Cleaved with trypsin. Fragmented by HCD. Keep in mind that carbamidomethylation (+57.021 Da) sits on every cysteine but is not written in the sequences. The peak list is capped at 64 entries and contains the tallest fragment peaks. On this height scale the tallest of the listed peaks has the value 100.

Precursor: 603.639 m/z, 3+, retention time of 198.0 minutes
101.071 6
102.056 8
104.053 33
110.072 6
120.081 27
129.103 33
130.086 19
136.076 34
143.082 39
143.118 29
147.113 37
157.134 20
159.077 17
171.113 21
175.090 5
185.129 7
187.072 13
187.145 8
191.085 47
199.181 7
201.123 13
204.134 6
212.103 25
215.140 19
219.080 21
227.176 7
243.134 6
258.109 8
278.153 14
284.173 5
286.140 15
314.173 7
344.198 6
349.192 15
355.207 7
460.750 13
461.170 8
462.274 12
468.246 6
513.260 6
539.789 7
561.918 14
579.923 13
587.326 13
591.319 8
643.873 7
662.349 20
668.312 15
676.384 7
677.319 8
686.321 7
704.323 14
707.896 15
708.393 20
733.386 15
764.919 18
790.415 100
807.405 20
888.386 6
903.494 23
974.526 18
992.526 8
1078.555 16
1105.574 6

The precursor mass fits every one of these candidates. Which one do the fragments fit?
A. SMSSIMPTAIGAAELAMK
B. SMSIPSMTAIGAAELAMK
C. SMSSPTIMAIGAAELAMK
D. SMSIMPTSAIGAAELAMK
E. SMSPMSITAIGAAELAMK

SMSSPTIMAIGAAELAMK, option C.

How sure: confident, 99%
Fragment ions: {"102.056": "immonium E", "104.053": "immonium M", "129.103": "y1-H2O", "130.086": "y1-NH3", "143.082": "internal-AA", "143.118": "internal-IG-CO", "147.113": "y1", "157.134": "internal-AI-CO", "171.113": "internal-IG", "185.129": "internal-AI", "187.145": "internal-TI-CO", "191.085": "a2", "215.140": "internal-TI", "219.080": "b2", "243.134": "internal-EL", "278.153": "y2", "286.140": "internal-SPT", "314.173": "internal-AEL", "349.192": "y3", "462.274": "y4", "591.319": "y5", "662.349": "y6", "686.321": "b7-H2O", "704.323": "b7", "733.386": "y7", "790.415": "y8", "888.386": "b9-H2O", "903.494": "y9", "974.526": "y10", "1105.574": "y11"}